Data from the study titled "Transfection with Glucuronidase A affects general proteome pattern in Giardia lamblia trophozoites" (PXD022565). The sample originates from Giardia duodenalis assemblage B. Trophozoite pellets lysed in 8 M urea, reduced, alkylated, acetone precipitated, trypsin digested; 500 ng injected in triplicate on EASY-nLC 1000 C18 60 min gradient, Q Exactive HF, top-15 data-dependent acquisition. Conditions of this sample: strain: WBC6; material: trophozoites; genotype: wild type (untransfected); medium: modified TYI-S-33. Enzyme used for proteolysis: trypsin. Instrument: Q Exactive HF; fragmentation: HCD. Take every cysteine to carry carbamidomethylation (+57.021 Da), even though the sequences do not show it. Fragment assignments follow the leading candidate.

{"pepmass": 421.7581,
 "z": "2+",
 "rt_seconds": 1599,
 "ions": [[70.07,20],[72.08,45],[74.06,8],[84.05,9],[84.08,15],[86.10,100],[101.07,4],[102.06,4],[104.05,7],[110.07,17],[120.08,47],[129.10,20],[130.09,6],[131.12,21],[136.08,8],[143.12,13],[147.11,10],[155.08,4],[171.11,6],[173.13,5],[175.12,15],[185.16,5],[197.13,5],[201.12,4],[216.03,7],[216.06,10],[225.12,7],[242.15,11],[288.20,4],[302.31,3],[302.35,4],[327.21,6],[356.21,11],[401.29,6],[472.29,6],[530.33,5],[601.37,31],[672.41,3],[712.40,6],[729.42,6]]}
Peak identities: [(175.12, "y1"), (288.20, "y2"), (401.29, "y3"), (530.33, "y4"), (601.37, "y5"), (729.42, "y6"), (242.15, "b2"), (712.40, "y6-NH3"), (356.21, "y6-H2O++"), (225.12, "b2-NH3"), (84.05, "Imm-E-H2O"), (86.10, "Imm-L/I"), (101.07, "Imm-Q"), (102.06, "Imm-E")]
Candidate: LQAELLR, 99%
Precursor error: -0.6 ppm; Cleavages seen: 6 of 6; Measured neutral mass: 841.502 Da; Order not shown by the fragments: none